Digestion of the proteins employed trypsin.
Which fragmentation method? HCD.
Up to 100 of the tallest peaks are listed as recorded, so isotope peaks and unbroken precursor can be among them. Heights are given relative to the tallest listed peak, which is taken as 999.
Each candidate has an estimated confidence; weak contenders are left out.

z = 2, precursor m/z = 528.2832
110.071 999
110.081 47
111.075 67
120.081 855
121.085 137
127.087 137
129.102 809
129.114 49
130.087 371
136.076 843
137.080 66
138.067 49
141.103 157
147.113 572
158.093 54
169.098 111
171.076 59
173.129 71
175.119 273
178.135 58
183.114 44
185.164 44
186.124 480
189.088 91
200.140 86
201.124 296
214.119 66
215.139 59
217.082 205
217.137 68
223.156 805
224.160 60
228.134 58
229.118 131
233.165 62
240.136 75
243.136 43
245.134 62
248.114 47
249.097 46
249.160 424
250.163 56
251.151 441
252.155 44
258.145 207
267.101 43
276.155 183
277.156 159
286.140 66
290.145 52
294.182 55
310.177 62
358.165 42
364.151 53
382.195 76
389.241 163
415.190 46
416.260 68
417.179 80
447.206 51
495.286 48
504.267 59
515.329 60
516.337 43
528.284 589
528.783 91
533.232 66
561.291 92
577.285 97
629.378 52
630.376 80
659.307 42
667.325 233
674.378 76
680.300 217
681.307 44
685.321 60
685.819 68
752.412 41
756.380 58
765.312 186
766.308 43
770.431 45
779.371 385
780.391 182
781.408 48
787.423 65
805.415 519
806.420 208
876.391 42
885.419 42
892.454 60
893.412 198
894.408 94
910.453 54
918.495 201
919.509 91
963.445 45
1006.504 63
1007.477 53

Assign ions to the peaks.
y1 +K 147.113; y2 +E 276.155; y3 +L 389.241; y4 +D 504.267; y5 +G 561.291; y6 +L 674.378; y7 +M 805.415; y8 +I 918.495; b2 +HI 251.151; b3 +M 382.195; b6 +LGD 667.325; y1-H2O 129.102; y1-NH3 130.087; y2-H2O 258.145; a2 223.156; precursor^2 528.284; int. LGD 286.140; int. MLGD 417.179; H immonium 110.071; H immonium M+1 111.075; a2 M+1 224.160; b2 M+1 252.155; precursor^2 M+1 528.783; y7 M+1 806.420

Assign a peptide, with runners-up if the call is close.
HIMLGDLEK - 0.99

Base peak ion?
The peak at m/z 110.071 is the ion H immonium, which here means the immonium ion of histidine.

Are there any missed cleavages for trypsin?
There are none.

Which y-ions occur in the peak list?
y1, y2, y3, y4, y5, y6, y7 and y8.

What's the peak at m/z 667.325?
m/z 667.325 represents b6, namely the first 6 residues (HIMLGD), charge 1+.